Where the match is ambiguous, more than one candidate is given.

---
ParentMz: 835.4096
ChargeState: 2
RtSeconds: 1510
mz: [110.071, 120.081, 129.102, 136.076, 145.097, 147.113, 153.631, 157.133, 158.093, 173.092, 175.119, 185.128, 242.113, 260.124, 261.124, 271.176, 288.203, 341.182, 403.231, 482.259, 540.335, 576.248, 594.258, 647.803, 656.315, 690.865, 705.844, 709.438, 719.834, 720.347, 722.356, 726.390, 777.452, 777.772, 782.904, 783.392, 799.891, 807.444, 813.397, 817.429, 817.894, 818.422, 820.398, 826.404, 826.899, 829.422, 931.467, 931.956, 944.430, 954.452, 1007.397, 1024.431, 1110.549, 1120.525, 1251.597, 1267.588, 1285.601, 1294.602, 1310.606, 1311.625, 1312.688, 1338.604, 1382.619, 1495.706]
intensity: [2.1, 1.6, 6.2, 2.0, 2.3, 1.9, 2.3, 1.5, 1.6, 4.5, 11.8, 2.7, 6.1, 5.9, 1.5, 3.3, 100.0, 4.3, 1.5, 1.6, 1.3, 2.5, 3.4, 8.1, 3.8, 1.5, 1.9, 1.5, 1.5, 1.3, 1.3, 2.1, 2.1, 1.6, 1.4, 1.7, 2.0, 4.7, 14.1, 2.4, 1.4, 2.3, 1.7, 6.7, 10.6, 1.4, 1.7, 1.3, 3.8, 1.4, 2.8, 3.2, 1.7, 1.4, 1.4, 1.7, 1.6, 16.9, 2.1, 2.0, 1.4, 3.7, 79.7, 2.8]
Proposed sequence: TASVPNRGC[Propionamide]YFDLR, likely, 70%
Neutral mass: 1668.805 Da
Peak annotations:
| m/z | ion |
|---|---|
| 175.119 | y1+ |
| 288.203 | y2+ |
| 403.231 | y3+ |
| 944.430 | y7+ |
| 1311.625 | y10+ |
| 656.315 | y10++ |
| 705.844 | y11++ |
| 173.092 | b2+ |
| 260.124 | b3+ |
| 726.390 | b7+ |
| 1120.525 | b10+ |
| 1267.588 | b11+ |
| 1382.619 | b12+ |
| 1495.706 | b13+ |
| 158.093 | y1-NH3+ |
| 271.176 | y2-NH3+ |
| 1294.602 | y10-NH3+ |
| 647.803 | y10-NH3++ |
| 242.113 | b3-H2O+ |
| 341.182 | b4-H2O+ |
| 145.097 | a2+ |
| 826.404 | precursor-H2O++ |
| 826.899 | precursor-NH3++ |
| 120.081 | imm(F) |
| 136.076 | imm(Y) |

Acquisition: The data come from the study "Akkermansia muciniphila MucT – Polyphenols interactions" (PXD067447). Organism of origin: Akkermansia muciniphila ATCC BAA-835. Sample conditions: strain: MucT (ATCC BAA-835); material: cells; medium: basal medium; treatment: vehicle control; time: 12 h. Proteins were digested with trypsin. Instrument and fragmentation method: Orbitrap Exploris 480, HCD.